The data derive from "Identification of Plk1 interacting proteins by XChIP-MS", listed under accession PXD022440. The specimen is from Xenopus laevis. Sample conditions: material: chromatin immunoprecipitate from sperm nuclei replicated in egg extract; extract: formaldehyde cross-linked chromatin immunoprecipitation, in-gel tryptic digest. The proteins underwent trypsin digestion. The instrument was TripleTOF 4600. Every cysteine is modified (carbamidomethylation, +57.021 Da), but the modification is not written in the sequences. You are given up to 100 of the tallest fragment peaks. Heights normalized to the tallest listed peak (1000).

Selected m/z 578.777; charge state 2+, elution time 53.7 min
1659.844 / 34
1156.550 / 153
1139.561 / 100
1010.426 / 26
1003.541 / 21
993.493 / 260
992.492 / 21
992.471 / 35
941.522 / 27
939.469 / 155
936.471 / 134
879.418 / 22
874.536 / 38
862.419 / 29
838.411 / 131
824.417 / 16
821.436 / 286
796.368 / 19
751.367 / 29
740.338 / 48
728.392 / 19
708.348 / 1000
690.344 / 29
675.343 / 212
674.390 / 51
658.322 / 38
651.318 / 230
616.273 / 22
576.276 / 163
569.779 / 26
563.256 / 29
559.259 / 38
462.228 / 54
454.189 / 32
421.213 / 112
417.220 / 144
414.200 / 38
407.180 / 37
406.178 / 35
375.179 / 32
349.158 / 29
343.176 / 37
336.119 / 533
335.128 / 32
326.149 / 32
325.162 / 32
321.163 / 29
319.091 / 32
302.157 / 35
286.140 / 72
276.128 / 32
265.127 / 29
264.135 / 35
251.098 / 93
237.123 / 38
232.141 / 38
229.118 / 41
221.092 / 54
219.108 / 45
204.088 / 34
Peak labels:
417.220 → y(4)
651.318 → y(6)
708.348 → y(7)
821.436 → y(8)
936.471 → y(9)
993.493 → y(10)
221.092 → b(2)
336.119 → b(3)
740.338 → b(7)
343.176 → y(3)-NH3
563.256 → y(5)-NH3
559.259 → b(6)-H2O
569.779 → precursor-H2O^2
1156.550 → precursor
229.118 → internal-DL
286.140 → internal-GDL
406.178 → internal-AYGN
Proposed peptide: YGDLGAYGNAR, almost certain, 99%
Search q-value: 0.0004; Measured neutral mass: 1155.539 Da; Order taken from the database: A6-Y7, G8-R11